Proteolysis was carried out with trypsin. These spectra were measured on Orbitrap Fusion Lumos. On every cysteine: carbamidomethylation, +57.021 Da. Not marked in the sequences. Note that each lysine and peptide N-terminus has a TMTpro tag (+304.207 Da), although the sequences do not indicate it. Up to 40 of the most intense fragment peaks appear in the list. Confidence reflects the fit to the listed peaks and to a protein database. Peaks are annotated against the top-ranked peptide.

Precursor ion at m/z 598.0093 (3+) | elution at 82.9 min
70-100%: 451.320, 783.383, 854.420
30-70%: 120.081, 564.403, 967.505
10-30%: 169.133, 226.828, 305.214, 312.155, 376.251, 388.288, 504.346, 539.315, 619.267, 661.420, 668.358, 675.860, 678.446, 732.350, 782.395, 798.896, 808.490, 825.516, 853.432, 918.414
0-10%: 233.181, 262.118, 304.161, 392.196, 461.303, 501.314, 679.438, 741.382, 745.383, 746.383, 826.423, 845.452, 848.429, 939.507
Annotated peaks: imm. F 120.081 | FN internal 262.118 | intact tag 305.214 | b1+ 376.251 | y1+ 451.320 | b2+ 539.315 | y2+ 564.403 | y3-NH3+ 661.420 | b3+ 668.358 | y3+ 678.446 | b4+ 783.383 | y4-NH3+ 808.490 | y4+ 825.516 | a5+ 826.423 | b5+ 854.420 | a6+ 939.507 | b6+ 967.505
Potential peptides:
#1 AYEN[+0.9840]ALFNLK (high, 99%)
PTMs: deamidation on N4
Chemical formula: C71[13C]14H132N14[15N]4O23
Monoisotopic mass: 1791.0064 Da
Share of listed intensity explained: 65%
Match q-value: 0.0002
Protein match: Large ribosomal subunit protein bL25 (rplY, Q6MJR4)
Observed mass: 1791.006 Da
Stretches of unproven order: none